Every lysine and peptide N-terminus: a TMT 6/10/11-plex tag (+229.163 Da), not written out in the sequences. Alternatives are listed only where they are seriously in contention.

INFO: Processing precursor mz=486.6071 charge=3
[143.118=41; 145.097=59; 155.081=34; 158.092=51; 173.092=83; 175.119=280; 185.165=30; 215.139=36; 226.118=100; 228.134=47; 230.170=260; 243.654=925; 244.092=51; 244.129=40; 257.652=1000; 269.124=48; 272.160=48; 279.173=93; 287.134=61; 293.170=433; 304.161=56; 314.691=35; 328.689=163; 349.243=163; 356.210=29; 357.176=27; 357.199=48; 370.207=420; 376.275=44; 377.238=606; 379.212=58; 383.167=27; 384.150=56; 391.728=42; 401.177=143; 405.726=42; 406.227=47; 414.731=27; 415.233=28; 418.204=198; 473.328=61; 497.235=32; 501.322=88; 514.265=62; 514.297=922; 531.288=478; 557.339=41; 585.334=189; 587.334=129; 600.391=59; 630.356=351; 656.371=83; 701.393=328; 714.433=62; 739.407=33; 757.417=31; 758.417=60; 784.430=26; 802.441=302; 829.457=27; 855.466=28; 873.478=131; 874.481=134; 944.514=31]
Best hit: FHAATAVLNER
Match probability: 99%
Could also be: none in contention
Modifications: only the fixed ones
Elemental formula: C62[13C]4H105N18[15N]O18
Calculated mass: 1456.7990 Da
Precursor mass error: +0.4 ppm
Intensity explained: 79%
Bonds covered: 10 of 10
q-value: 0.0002
Neutral mass: 1456.799 Da
Stretches of unproven order: none
Matched peaks:
int. AT-CO: 145.097
int. AT-H2O: 155.081
y1-NH3: 158.092
int. AT: 173.092
y1: 175.119
int. AAT-H2O: 226.118
int. LN: 228.134
intact tag: 230.170
int. NE: 244.092
int. AAT: 244.129
b2^2: 257.652
int. TAV: 272.160
y2-NH3: 287.134
b3^2: 293.170
y2: 304.161
b4^2: 328.689
a1: 349.243
int. LNE: 357.176
b5-H2O^2: 370.207
b1: 377.238
b5^2: 379.212
y3-NH3: 401.177
b6-H2O^2: 405.726
b6^2: 414.731
b6^2 M+1: 415.233
y3: 418.204
y4-NH3: 514.265
b2: 514.297
y4: 531.288
a3: 557.339
b3: 585.334
y5: 630.356
b4: 656.371
y6: 701.393
b5-H2O: 739.407
b5: 757.417
y7-H2O: 784.430
y7: 802.441
y8-H2O: 855.466
y8: 873.478
y8 M+1: 874.481
y9: 944.514

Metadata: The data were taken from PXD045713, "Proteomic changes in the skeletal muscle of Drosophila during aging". Sample origin: Drosophila melanogaster. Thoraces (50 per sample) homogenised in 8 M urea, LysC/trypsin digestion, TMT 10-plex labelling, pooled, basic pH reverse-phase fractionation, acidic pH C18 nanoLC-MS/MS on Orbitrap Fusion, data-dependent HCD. The sample: run type: fraction series; strain: w1118; material: thorax (skeletal muscle), male; mixed conditions: age 1 week and 8 weeks; fraction: 1. Proteins were subjected to digestion with trypsin. Acquisition: HCD on Orbitrap Fusion.